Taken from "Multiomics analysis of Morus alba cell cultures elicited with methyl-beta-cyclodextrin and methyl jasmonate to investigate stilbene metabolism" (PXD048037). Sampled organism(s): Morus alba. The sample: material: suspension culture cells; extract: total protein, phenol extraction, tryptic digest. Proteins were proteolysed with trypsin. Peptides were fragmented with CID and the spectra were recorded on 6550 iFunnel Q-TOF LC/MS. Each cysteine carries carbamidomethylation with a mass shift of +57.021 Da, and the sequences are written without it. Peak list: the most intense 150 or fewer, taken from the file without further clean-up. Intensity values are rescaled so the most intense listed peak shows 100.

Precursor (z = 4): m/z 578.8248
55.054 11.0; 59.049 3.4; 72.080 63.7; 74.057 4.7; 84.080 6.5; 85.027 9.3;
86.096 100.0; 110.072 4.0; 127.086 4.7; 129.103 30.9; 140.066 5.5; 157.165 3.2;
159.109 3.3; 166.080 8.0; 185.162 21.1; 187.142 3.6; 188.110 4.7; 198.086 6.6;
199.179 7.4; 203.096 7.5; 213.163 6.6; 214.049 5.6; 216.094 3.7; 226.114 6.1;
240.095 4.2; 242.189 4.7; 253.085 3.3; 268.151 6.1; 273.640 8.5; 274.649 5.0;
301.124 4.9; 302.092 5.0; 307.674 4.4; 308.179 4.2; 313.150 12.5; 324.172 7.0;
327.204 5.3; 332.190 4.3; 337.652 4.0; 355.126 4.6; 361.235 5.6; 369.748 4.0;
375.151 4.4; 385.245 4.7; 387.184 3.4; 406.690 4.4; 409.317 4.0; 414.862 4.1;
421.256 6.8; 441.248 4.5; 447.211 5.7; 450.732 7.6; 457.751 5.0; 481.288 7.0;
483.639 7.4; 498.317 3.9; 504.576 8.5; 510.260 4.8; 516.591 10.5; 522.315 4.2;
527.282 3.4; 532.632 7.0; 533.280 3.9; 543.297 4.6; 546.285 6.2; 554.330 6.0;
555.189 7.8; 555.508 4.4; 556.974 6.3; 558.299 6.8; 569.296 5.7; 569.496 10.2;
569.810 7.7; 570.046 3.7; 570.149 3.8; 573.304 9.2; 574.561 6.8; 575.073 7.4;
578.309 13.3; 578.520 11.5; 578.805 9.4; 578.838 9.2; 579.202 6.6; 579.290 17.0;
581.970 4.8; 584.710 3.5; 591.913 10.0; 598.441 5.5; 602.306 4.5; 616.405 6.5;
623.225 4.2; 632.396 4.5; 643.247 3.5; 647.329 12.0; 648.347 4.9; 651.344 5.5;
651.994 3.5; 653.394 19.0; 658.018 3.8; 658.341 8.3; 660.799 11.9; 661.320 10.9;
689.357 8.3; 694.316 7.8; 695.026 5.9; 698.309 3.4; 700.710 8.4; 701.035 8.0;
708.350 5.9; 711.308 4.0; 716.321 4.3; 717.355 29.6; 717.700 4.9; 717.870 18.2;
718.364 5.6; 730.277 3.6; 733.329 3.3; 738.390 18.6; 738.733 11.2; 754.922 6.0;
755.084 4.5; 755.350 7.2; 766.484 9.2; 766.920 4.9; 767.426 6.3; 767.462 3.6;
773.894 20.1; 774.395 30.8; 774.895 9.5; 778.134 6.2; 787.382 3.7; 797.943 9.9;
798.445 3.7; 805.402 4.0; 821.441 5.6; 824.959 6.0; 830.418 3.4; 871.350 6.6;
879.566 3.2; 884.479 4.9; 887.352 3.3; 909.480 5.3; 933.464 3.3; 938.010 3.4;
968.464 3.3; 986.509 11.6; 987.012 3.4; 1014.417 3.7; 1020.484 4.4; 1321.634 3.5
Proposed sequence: VLKPGGTILLYHSQSATVDANK
Confidence: 99%
Molecular formula: C103H170N28O32 | Calculated monoisotopic mass: 2311.2536 Da | Error: +7.1 ppm | Matched intensity: 45% | Bond coverage: 16 of 21 | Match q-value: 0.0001 | Protein: Anamorsin homolog (L484_014980, W9SI96) | Neutral mass: 2311.270 Da | Residues whose order the peaks leave open: P4-G5, G6-T7, Y11-H12, A20-K22
Peak labels:
y3	332.19
y4	447.21
y5	546.29
y6	647.33
y6++	324.17
y8	805.40
y9	933.46
y10	1020.48
y12++	660.80
y13++	717.36
y14++	773.89
y17++	909.48
y19++	986.51
y19+++	658.02
y20+++	700.71
y21+++	738.39
b2	213.16
b7	653.39
b7++	327.20
b8	766.48
b9	879.57
b15++	797.94
y1-H2O	129.10
y8-H2O	787.38
y13-H2O++	708.35
y15-H2O++	821.44
b16-NH3++	824.96
a2	185.16
parent-NH3++++	574.56
int PGGT	313.15
int GTIL	385.25
int ATVD	387.18
immonium V	72.08
immonium K-NH3	84.08
immonium L/I	86.10
immonium H	110.07
y14++ isotope	774.40
y14++ 2nd isotope	774.90
b15++ isotope	798.45
y19++ isotope	987.01